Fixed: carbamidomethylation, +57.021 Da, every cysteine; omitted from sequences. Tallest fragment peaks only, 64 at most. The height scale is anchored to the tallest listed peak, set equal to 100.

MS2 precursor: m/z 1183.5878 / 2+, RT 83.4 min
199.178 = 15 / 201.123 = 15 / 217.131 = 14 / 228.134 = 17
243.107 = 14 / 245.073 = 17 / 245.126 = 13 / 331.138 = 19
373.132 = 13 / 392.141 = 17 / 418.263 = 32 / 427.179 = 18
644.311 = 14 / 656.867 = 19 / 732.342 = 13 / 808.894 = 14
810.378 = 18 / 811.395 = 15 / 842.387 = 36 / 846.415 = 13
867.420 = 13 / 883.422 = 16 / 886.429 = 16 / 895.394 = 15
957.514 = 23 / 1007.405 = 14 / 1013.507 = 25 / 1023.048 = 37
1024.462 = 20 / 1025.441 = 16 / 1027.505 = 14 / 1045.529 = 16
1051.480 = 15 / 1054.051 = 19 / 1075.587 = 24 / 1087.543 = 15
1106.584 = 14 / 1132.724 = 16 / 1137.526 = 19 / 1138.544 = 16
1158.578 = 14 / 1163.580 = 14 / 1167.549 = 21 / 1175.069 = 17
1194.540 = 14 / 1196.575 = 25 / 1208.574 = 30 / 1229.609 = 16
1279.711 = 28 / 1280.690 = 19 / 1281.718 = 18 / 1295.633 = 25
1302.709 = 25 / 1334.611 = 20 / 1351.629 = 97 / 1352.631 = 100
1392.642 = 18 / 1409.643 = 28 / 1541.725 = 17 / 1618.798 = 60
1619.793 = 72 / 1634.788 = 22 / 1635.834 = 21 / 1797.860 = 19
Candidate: NFSVFHYEIANSPEEAISLAK
Probability correct: 0.80
Labelled peaks: 418.263 is y4+, 1208.574 is b10+, 1409.643 is b12+, 957.514 is y9+, 1634.788 is y15+, 1024.462 is b8+, 331.138 is b3-H2O+, 1137.526 is b9+, 1392.642 is b12-NH3+, 1175.069 is p-NH3++, 1229.609 is y12+, 886.429 is y16++, 895.394 is b7+, 201.123 is y2-NH3+, 808.894 is y15-H2O++, 1158.578 is y11+, 1027.505 is y10-NH3+, 1007.405 is b8-NH3+, 732.342 is b6+

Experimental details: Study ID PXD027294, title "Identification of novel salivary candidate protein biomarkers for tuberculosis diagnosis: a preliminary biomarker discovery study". Sample species: Homo sapiens. Conditions of this sample: material: saliva. The proteins underwent trypsin digestion. Fragmentation was carried out by HCD, with Q Exactive as the instrument.